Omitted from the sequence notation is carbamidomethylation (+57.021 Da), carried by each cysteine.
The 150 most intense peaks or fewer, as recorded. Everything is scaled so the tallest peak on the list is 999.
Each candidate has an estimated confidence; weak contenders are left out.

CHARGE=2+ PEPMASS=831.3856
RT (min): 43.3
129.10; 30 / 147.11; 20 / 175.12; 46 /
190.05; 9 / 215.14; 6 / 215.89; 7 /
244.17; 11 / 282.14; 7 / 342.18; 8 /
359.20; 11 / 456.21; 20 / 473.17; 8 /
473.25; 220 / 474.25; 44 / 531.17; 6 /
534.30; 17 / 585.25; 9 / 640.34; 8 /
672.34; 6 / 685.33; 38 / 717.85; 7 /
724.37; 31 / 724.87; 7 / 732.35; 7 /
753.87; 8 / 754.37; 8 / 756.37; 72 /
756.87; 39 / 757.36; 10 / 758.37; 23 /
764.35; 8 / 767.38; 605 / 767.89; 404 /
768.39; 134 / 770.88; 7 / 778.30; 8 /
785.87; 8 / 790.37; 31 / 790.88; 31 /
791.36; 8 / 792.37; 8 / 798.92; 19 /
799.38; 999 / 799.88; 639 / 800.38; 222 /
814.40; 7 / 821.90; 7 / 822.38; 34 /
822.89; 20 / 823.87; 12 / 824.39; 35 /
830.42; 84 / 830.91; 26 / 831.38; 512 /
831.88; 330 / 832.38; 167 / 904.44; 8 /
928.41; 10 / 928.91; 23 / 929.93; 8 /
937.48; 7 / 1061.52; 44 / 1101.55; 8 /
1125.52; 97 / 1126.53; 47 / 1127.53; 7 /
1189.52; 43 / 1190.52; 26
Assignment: [Acetyl]-M[Oxidation]EM[Oxidation]ELIRPDNPSR
Chance of being right: 90%
Error: +1.1 ppm
Intensity explained: 66%
Protein: Cystathionine beta-synthase (100115316, A0A7M7GAW2)
Position in protein: 1-13
Measured neutral mass: 1660.757 Da
Stretches of unproven order: M3-E4, L5-R7, P8-D9, P11-S12
Fragment annotation:
175.12,y(1)
190.05,b(1)
342.18,y(3)-17
359.20,y(3)
456.21,y(4)-17
473.25,y(4)
474.25,y(4) iso1
531.17,b(4)-64
534.30,y(9)^2
640.34,y(11)-64^2
672.34,y(11)^2
685.33,y(6)
799.38,precursor-64^2
799.88,precursor-64^2 iso1
800.38,precursor-64^2 iso2
822.38,precursor-18^2
824.39,y(7)-17
831.38,precursor^2
831.88,precursor^2 iso1
832.38,precursor^2 iso2
937.48,y(8)-17
1125.52,b(9)-64
1126.53,b(9)-64 iso1
1127.53,b(9)-64 iso2
1189.52,b(9)
1190.52,b(9) iso1

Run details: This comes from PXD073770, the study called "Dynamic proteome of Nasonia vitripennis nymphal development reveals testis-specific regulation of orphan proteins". The sample was sourced from Nasonia vitripennis. Digestion protease: trypsin. Data were collected on Q Exactive HF.